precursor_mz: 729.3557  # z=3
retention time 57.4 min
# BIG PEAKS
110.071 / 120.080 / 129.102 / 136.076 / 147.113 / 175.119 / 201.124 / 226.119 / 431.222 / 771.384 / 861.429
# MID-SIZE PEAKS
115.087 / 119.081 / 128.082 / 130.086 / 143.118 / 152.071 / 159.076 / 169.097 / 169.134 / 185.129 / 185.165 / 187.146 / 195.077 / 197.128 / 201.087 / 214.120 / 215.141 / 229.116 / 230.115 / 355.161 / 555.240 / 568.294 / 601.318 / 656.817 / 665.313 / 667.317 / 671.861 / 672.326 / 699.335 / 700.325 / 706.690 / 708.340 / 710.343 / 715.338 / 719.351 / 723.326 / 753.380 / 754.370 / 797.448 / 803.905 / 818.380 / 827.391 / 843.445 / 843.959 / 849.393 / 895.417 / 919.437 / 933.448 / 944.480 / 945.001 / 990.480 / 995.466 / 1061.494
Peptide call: LAETQEVPQEAEPVEELM[Oxidation]K, probable
PTMs: oxidation on M18 | Formula: C93H152N22O36S | Theoretical neutral mass: 2185.0460 Da | Bond coverage: 7 of 18 | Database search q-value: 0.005 | Protein match: A-kinase anchor protein 12 (Akap12, Q9WTQ5) | Protein's organism: Mus musculus | Order not fixed by the main ion series: L1-A2, E3-E6, P8-A11, P13-V14, E15-M18
Peaks accounted for: 129.102 (y1-18), 130.086 (y1-17), 147.113 (y1), 185.129 (b2), 355.161 (internal-PQE), 431.222 (y7^2), 555.240 (internal-PQEAE), 568.294 (internal-PVEEL), 601.318 (y5-64), 665.313 (y5), 672.326 (b6), 699.335 (y12-18^2), 708.340 (y12^2), 753.380 (b7-18), 754.370 (b7-17), 771.384 (b7), 861.429 (y7), 990.480 (y8)

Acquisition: Organisms in this study: Homo sapiens and Mus musculus. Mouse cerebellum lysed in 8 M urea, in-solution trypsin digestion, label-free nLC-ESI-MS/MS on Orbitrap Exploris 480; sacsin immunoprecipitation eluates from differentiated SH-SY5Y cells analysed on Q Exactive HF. Sample conditions: strain: C57BL/6; material: cerebellum; genotype: Sacs knockout; extract: whole tissue lysate (8 M urea); method: Orbitrap Exploris 480. The protein sample was treated with trypsin for digestion. Acquired with HCD fragmentation.